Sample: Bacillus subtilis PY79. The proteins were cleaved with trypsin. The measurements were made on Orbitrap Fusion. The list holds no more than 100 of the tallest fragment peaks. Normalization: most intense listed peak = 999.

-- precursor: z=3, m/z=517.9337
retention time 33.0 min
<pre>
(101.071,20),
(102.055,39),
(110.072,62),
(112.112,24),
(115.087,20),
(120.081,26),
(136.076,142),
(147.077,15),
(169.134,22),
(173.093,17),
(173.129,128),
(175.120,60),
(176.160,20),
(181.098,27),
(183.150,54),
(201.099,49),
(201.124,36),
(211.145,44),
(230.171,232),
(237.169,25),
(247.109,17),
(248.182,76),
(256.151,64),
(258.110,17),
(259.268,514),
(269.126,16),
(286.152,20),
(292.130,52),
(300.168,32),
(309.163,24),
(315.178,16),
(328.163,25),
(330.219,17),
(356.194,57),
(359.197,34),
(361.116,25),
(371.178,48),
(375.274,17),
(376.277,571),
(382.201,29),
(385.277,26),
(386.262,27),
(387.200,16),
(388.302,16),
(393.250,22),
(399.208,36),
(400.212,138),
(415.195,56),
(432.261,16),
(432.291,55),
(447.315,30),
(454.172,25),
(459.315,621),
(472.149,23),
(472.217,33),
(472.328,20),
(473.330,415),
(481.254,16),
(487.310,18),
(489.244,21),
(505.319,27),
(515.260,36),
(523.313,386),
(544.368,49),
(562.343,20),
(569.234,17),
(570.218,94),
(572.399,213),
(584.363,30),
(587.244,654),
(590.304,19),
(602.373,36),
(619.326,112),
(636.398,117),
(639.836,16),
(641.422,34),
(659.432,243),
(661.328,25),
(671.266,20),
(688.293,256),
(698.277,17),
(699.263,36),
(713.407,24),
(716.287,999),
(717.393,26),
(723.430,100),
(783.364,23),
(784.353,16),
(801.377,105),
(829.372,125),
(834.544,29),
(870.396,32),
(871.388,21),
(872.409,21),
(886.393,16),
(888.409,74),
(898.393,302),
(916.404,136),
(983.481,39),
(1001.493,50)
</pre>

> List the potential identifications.
REEGDEISLM[Oxidation]K[TMT6plex] [99%]

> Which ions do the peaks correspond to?
102.055 is E immonium; 173.129 is internal IS-CO; 201.124 is internal IS; 230.171 is whole tag; 269.126 is b2-NH3; 286.152 is b2; 376.277 is y1; 387.200 is a3; 415.195 is b3; 459.315 is y2-CH4SO; 472.217 is b4; 523.313 is y2; 569.234 is b5-H2O; 570.218 is b5-NH3; 572.399 is y3-CH4SO; 587.244 is b5; 636.398 is y3; 659.432 is y4-CH4SO; 688.293 is a6; 698.277 is b6-H2O; 699.263 is b6-NH3; 716.287 is b6; 723.430 is y4; 801.377 is a7; 829.372 is b7; 888.409 is a8; 898.393 is b8-H2O; 916.404 is b8

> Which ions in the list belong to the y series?
y1, y2, y3 and y4.

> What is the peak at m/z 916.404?
The signal at m/z 916.404 corresponds to b8, namely the first 8 residues (REEGDEIS), charge 1+.

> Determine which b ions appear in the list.
b2, b3, b4, b5, b6, b7 and b8.

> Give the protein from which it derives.
Vegetative protein 296 (sufC, P80866), residues 111 to 121.